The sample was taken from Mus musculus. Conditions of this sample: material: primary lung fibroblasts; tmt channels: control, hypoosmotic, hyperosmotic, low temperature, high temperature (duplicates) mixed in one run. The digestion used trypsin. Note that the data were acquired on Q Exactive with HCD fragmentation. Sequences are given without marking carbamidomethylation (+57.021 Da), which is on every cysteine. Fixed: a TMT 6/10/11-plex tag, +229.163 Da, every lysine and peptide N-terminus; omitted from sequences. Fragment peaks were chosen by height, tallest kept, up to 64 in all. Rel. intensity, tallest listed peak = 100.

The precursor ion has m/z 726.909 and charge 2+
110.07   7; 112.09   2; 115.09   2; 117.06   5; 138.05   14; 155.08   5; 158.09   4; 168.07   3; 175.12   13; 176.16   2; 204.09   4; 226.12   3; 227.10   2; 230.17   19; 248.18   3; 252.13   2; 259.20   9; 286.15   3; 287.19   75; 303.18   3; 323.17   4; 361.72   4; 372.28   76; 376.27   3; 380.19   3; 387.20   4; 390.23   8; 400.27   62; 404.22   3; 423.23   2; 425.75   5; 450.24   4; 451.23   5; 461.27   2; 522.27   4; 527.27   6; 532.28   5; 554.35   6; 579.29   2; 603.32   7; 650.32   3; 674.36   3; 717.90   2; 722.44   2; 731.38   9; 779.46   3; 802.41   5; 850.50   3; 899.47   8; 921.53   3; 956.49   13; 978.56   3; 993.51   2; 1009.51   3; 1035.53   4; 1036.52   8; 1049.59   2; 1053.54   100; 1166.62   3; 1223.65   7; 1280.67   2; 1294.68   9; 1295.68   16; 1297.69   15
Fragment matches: 175.12 y(1); 303.18 y(3); 404.22 y(4); 532.28 y(6); 603.32 y(7); 674.36 y(8); 731.38 y(9); 802.41 y(10); 899.47 y(11); 450.24 y(11)++; 956.49 y(12); 1053.54 y(13); 527.27 y(13)++; 1166.62 y(14); 287.19 b(1); 400.27 b(2); 554.35 b(4); 722.44 b(6); 779.46 b(7); 850.50 b(8); 921.53 b(9); 978.56 b(10); 1049.59 b(11); 158.09 y(1)-NH3; 286.15 y(3)-NH3; 387.20 y(4)-NH3; 1035.53 y(13)-H2O; 1036.52 y(13)-NH3; 259.20 a(1); 372.28 a(2); 717.90 precursor-H2O++; 155.08 internal PG; 226.12 internal GPA; 252.13 internal PGP; 323.17 internal PGPA; 380.19 internal PGPAG; 451.23 internal PGPAGA; 112.09 imm. R-NH3; 230.17 intact tag
Call: GIPGPAGAAGATGAR
Confidence in the match: 99%
Elemental formula: C59[13C]4H106N19[15N]O19; Calculated mass: 1451.8048 Da; Intensity explained: 79%; Bond coverage: 13 of 14; Source protein: Collagen alpha-2(I) chain (Col1a2, Q01149); Residues the ladder does not order: G13-A14